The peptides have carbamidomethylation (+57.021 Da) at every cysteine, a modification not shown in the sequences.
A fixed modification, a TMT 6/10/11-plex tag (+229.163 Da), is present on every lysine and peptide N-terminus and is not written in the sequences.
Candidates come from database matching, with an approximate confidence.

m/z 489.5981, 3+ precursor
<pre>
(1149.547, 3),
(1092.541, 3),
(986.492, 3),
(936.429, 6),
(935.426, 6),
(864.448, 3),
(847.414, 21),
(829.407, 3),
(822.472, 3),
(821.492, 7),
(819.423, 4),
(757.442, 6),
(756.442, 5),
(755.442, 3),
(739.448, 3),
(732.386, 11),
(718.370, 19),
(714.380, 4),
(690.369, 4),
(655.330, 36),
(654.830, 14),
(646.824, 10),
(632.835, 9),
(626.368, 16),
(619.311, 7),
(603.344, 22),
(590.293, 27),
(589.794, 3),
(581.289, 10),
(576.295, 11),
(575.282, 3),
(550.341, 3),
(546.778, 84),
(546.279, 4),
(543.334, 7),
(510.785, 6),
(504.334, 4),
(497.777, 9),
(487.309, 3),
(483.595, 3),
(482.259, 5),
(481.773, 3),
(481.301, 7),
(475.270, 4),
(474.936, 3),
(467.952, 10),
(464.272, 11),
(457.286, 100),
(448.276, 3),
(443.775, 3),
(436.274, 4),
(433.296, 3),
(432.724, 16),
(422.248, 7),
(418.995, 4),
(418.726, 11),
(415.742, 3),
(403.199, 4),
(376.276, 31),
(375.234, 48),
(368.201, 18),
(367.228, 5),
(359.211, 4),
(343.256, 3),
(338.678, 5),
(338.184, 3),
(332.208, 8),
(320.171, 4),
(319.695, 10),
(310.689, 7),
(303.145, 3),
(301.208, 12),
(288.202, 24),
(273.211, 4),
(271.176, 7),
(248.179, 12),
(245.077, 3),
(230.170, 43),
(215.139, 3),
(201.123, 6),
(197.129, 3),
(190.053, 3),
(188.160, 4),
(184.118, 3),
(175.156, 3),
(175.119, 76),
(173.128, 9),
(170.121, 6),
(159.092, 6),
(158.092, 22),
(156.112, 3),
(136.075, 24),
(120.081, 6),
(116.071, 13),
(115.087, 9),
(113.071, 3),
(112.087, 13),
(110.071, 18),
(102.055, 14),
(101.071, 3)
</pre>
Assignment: AYRDELDSLR
Reliability: 99%
Next best: -
PTMs: only the fixed ones
Elemental formula: C60[13C]4H104N17[15N]O21
Mass error: -0.2 ppm
Matched intensity: 53%
Bonds covered: 8 of 9
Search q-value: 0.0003
Source protein: Coiled-coil domain containing 88B (CCDC88B, A0A8V0YYQ5)
Position in protein: 310-319
Marked peaks:
102.055	imm(E)
112.087	imm(R-NH3)
136.075	imm(Y)
158.092	y1-NH3
173.128	internal SL-CO
175.119	y1
201.123	internal SL
230.170	intact tag
245.077	internal DE
271.176	y2-NH3
273.211	a1
288.202	y2
301.208	b1
310.689	b3++
320.171	internal YR
368.201	b4++
375.234	y3
432.724	b5++
436.274	a2
464.272	b2
483.595	parent-H2O+++
546.778	b7++
575.282	y9-NH3++
581.289	b8-H2O++
590.293	b8++
603.344	y5
714.380	y6-H2O
718.370	b4-NH3
732.386	y6
829.407	y7-H2O
847.414	y7
864.448	b5
986.492	y8-NH3
1092.541	b7
1149.547	y9-NH3

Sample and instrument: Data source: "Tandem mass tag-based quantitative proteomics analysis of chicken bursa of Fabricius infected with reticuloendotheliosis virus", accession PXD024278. The sample comes from Gallus gallus. Recorded for this sample: strain: specific-pathogen-free chicken; material: bursa of Fabricius; fraction: 5. Protease for the digest: trypsin. How were the spectra acquired? On Q Exactive Plus, using HCD.